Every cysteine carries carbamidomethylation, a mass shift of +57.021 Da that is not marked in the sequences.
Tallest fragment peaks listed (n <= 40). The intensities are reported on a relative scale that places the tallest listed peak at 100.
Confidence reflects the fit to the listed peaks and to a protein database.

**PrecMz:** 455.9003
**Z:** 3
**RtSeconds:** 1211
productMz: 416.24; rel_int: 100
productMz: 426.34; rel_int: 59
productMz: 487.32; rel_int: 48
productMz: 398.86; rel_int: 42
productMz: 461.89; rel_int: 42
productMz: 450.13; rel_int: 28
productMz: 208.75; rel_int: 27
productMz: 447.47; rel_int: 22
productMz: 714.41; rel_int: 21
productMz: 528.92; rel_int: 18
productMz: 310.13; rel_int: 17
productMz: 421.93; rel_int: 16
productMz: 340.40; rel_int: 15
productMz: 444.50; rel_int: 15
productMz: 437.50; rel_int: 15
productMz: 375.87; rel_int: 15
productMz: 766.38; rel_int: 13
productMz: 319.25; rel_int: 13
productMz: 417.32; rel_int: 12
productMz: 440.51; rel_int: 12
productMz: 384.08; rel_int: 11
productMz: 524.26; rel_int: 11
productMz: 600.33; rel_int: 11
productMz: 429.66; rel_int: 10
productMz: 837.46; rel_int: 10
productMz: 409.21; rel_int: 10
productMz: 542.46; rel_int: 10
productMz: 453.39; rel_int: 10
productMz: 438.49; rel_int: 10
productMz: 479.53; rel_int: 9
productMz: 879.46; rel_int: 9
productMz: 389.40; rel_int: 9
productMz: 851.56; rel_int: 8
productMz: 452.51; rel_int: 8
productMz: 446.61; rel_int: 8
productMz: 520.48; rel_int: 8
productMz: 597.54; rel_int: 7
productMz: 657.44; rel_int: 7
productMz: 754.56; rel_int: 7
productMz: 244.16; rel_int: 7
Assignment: GDHVDKGGIAPGSR (prob. 99%)
Modifications: none
Precursor mass error: -0.4 ppm
Matched intensity: 59%
Backbone bonds with an ion: 10 of 13
Order not fixed by the main ion series: G1-D2, G12-R14
Annotation: y4^2+ 208.75; b3 310.13; y3 319.25; y12^3+ 398.86; b4 409.21; y4 416.24; y4 13C 417.32; y9^2+ 421.93; b9^2+ 440.51; prec-H2O^3+ 450.13; y10^2+ 479.53; y5 487.32; b5 524.26; y11^2+ 528.92; y12^2+ 597.54; y6 600.33; y7 657.44; y8 714.41; b8 766.38; b9 879.46

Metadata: The study cultivates the Antarctic nanohaloarchaeon Candidatus Nanohaloarchaeum antarcticus and shows it depends on the haloarchaeal host Halorubrum lacusprofundi. Proteomics of an enrichment co-culture rich in the nanohaloarchaeon assessed its metabolic pathways and the very large SPEARE protein. Protein from one culture was separated by gel electrophoresis into molecular-weight slices, and each slice was analysed. Sample details: run type: fraction series; organism: Candidatus Nanohaloarchaeum antarcticus with Halorubrum lacusprofundi (enrichment co-culture); material: cells (whole cell protein extract); extract: SDS-PAGE gel slice, in-gel trypsin digest; fraction: gel slice 95-175 kDa. The peptides result from digestion with trypsin. Tandem mass spectra were obtained on Orbitrap Fusion Lumos. The fragment scans are low resolution (about ±0.5 m/z).